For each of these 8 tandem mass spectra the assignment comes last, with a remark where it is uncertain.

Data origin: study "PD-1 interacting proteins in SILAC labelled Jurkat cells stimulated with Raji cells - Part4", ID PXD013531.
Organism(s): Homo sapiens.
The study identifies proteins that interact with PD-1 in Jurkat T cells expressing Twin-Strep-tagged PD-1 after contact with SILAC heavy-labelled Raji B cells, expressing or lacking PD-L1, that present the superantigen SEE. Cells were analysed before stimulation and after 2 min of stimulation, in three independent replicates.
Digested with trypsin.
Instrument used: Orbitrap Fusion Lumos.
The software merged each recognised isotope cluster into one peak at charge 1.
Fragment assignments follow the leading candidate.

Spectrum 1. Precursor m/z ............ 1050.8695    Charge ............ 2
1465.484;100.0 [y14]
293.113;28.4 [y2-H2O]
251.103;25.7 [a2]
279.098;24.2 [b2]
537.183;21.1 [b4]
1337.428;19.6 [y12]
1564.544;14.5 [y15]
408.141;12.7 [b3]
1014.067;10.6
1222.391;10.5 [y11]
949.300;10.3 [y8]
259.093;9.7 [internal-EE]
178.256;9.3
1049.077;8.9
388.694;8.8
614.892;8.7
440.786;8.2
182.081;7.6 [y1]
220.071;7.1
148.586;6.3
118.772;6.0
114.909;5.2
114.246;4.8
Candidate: DYEEVGADSADGEDEGEEY, carrying a sodium ion in place of a proton (+21.982 Da) at an undetermined site (prob. 40%)

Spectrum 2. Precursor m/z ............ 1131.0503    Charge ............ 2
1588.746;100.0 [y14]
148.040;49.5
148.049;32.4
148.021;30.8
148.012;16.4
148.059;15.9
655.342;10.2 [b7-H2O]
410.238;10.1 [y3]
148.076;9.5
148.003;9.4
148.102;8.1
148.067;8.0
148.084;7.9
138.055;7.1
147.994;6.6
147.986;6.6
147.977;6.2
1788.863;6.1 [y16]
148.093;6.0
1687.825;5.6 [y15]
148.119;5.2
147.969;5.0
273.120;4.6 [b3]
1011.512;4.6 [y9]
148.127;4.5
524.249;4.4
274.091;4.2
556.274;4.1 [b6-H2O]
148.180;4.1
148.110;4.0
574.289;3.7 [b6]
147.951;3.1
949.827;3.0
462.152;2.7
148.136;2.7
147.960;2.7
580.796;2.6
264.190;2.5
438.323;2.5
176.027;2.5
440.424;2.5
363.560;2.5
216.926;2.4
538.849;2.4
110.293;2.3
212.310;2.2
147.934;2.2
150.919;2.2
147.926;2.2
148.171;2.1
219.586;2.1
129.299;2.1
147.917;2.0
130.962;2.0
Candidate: SGQSLTVPESTYTSIQGDPQR(+10) (prob. 90%)
Organism: Homo sapiens

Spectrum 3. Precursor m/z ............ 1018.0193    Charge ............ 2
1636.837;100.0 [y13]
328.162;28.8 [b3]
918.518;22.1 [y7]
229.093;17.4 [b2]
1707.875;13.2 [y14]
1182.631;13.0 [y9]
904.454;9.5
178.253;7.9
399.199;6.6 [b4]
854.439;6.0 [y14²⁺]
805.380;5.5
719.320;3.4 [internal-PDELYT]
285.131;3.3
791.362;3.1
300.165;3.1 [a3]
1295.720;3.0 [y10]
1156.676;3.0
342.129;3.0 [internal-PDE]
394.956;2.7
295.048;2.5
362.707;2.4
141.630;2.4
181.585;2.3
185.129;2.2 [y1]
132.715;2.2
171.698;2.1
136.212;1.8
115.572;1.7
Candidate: NNVAPDELYTPHSWLLR(+10) (prob. 90%)
Organism: Homo sapiens

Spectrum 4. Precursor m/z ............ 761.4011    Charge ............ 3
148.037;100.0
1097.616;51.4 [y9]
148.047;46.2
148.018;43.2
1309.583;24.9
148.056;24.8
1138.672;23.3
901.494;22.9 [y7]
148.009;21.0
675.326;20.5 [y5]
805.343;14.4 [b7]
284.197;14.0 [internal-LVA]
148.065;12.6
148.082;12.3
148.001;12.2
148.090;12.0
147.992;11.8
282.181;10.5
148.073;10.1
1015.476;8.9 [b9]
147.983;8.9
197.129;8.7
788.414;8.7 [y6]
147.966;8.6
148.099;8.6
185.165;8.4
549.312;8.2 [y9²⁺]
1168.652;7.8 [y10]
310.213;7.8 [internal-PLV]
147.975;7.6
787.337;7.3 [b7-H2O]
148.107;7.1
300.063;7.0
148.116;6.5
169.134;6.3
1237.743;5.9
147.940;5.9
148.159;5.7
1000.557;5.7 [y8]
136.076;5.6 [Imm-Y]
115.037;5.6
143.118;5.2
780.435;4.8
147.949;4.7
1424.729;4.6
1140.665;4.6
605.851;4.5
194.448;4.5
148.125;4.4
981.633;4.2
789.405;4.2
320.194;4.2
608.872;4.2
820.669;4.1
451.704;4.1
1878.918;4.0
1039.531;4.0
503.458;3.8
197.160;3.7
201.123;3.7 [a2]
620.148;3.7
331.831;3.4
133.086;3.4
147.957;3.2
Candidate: EVTDTQMPLVAPVILPEMYK(+8) (prob. 90%)
Organism: Homo sapiens

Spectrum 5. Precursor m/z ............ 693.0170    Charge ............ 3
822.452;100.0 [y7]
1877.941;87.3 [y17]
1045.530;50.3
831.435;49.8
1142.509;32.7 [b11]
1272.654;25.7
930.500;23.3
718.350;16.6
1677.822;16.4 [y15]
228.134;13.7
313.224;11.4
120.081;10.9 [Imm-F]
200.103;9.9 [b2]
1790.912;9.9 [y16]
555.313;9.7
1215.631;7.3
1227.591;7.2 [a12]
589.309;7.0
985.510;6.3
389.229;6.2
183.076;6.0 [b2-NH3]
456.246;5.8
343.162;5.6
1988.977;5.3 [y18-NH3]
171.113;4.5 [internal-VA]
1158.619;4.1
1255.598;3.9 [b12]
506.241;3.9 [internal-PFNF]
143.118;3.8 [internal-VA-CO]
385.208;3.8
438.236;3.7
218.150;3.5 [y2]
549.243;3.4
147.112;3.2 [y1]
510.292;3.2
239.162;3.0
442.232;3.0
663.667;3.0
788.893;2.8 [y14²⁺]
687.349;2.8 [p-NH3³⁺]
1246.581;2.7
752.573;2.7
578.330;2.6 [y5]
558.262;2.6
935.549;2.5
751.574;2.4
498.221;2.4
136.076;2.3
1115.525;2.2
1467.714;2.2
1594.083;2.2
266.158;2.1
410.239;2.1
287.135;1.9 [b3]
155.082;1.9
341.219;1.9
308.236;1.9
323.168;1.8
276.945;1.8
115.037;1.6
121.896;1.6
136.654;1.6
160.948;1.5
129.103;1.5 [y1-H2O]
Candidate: AQSLTTGQEGFIPFNFVAK plus a sodium ion in place of a proton (+21.982 Da), site not determined (prob. 90%)
Organism: Homo sapiens

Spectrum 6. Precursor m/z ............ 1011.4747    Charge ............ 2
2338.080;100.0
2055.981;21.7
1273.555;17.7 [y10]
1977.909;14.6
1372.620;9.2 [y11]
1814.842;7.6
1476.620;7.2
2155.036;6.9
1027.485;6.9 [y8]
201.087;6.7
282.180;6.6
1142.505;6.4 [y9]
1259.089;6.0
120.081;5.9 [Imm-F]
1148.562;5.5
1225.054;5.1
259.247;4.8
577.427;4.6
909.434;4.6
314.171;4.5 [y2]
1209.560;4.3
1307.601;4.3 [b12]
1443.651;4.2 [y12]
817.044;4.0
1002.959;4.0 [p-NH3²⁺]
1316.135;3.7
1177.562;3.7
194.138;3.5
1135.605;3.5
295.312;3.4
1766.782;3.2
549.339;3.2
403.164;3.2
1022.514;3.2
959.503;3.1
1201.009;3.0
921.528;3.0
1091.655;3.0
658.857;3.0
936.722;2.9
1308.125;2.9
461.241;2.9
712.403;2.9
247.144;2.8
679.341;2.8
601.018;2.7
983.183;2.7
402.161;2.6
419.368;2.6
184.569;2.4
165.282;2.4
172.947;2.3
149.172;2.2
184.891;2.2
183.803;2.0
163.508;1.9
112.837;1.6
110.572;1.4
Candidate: FFGNLAVMDSPQQIC(cam)ER(+10) (prob. 90%)
Organism: Homo sapiens

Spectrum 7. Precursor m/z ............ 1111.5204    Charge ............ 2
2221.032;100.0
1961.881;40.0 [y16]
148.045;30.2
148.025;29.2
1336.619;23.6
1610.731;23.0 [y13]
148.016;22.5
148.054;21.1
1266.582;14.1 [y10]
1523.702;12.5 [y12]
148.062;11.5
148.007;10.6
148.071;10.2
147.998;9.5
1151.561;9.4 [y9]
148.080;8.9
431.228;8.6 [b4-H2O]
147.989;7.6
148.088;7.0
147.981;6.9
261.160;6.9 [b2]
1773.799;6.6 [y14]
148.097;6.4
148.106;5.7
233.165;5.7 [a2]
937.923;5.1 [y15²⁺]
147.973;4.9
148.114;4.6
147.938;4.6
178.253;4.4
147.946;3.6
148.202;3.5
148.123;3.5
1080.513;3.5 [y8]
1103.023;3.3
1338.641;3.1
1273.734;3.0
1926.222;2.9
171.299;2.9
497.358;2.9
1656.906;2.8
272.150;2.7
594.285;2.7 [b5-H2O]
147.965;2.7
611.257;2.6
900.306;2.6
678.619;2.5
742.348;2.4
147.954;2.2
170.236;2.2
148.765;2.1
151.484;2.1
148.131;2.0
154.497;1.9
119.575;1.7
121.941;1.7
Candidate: FISTYSWADAEEEK(+8)C(cam)ELK(+8) (prob. 90%)
Organism: Homo sapiens

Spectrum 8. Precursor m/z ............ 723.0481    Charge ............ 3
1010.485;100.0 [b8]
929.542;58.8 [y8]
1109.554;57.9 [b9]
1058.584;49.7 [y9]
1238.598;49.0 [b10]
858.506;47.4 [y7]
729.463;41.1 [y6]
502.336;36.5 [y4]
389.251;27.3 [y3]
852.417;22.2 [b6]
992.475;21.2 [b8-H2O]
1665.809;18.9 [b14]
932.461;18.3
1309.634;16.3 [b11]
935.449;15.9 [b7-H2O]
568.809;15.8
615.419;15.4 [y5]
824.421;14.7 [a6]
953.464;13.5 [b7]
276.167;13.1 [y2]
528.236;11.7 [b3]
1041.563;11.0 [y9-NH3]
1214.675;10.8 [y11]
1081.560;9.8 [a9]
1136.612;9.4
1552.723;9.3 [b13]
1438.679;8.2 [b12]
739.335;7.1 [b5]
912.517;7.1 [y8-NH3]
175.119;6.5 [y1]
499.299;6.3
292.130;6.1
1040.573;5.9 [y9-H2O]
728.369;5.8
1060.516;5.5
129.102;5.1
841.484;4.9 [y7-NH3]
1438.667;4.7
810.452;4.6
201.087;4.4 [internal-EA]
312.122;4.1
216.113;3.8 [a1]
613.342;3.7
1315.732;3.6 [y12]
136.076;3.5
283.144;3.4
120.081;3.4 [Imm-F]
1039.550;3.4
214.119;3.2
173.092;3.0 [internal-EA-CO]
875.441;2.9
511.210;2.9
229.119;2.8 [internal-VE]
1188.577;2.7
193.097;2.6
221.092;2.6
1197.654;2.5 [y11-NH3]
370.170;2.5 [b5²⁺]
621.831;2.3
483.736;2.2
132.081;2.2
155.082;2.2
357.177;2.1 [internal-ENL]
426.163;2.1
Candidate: (cam)-WFHPNITGVEAENLLLTR (prob. 50%); or WFH(cam)PNITGVEAENLLLTR (prob. 25%)
The doubt is over which residue is modified.